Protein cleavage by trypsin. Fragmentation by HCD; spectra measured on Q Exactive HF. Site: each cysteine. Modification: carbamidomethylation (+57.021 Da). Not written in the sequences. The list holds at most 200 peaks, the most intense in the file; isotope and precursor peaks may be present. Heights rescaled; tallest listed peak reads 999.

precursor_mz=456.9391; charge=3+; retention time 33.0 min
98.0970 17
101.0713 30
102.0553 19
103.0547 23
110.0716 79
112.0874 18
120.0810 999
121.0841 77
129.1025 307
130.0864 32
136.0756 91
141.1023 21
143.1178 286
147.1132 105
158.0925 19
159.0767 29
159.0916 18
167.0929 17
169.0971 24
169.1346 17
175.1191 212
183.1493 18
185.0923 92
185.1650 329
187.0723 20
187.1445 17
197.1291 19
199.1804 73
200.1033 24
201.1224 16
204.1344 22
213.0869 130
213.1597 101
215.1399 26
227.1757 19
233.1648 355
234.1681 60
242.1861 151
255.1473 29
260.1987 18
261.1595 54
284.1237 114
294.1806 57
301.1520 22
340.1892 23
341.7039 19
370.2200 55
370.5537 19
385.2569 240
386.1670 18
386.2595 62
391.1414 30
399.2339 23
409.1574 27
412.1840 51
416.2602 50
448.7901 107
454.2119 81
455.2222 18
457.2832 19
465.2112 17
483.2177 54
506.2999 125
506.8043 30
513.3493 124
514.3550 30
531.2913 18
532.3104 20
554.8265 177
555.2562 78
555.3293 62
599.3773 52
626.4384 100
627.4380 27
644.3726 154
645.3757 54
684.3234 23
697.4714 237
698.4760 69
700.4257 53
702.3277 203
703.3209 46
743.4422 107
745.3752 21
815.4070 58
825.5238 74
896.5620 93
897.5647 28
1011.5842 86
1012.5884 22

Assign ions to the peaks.
175.12: y1 +R; 385.26: y3 +PI; 513.35: y4 +K; 626.44: y5 +L; 697.47: y6 +A; 825.52: y7 +Q; 896.56: y8 +A; 448.79: y8++; 1011.58: y9 +D; 506.30: y9++; 554.83: y10++ +P; 370.22: y10+++; 261.16: b2 +FL; 158.09: y1-NH3; 455.22: b4-H2O; 532.31: b10-H2O++; 233.16: a2; 159.08: int. DA-CO; 185.09: int. PD-CO; 187.07: int. DA; 200.10: int. AQ; 213.09: int. PD; 242.19: int. LK; 284.12: int. PDA; 386.17: int. DAQA; 412.18: int. PDAQ; 483.22: int. PDAQA; 101.07: imm(Q); 112.09: imm(R-NH3); 120.08: imm(F); 121.08: imm(F) isotope; 234.17: a2 isotope; 370.55: y10+++ isotope; 386.26: y3 isotope; 506.80: y9++ isotope; 514.36: y4 isotope; 555.33: y10++ isotope; 627.44: y5 isotope; 698.48: y6 isotope; 897.56: y8 isotope; 1012.59: y9 isotope

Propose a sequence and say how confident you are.
1) FLPDAQALKPIR: 99%